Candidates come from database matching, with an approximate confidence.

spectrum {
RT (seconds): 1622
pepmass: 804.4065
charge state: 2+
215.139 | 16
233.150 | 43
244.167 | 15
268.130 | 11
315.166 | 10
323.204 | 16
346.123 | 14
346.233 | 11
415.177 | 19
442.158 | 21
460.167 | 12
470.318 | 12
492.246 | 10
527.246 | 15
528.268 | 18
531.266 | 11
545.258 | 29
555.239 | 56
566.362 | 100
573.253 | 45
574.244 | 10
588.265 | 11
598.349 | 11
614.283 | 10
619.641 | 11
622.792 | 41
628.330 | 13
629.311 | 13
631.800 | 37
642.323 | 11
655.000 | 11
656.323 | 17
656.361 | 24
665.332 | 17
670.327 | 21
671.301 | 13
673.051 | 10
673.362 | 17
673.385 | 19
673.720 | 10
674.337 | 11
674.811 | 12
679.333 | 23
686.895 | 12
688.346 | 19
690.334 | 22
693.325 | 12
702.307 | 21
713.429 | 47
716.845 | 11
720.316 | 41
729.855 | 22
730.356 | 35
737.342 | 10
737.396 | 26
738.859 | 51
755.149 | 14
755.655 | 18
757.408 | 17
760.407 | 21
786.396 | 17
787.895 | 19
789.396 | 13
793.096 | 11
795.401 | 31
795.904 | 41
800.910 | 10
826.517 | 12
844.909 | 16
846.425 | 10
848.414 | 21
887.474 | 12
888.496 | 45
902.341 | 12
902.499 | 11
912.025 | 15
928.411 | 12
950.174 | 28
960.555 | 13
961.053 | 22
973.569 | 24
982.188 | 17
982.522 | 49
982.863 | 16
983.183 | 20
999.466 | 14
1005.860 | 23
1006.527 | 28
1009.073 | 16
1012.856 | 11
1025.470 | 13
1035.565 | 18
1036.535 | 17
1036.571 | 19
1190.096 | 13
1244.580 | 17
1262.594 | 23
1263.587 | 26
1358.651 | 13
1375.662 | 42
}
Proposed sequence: ESEGGLFKPTDTLTL
Posterior probability: 99%
Matched intensity: 43% | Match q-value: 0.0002 | Neutral mass: 1606.798 Da | Specificity: one end was not made by the enzyme | Order taken from the database: E1-E3, P9-T12
Assignments:
m/z 555.24: b6-H2O
m/z 738.86: b14^2
m/z 573.25: b6
m/z 888.50: y8
m/z 233.15: y2
m/z 1375.66: b13
m/z 795.90: p-NH3^2
m/z 622.79: b12-H2O^2
m/z 720.32: b7
m/z 631.80: b12^2
m/z 730.36: b14-NH3^2
m/z 795.40: p-H2O^2
m/z 545.26: a6
m/z 1263.59: b12 13C
m/z 679.33: b13-H2O^2
m/z 1262.59: b12
m/z 729.86: b14-H2O^2
m/z 760.41: y7
m/z 848.41: b8
m/z 442.16: b5-H2O
m/z 702.31: b7-H2O
m/z 1036.57: y9 13C
m/z 688.35: b13^2
m/z 1035.57: y9
m/z 528.27: PTDTL internal
m/z 1244.58: b12-H2O
m/z 215.14: y2-H2O
m/z 346.12: b3
m/z 629.31: PTDTLT internal
m/z 1358.65: b13-NH3
m/z 460.17: b5
m/z 346.23: y3

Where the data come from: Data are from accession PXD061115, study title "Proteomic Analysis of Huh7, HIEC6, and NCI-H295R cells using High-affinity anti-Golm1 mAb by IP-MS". The sample was obtained from Homo sapiens. Enzyme: trypsin. Data acquired on Bruker Daltonics timsTOF series.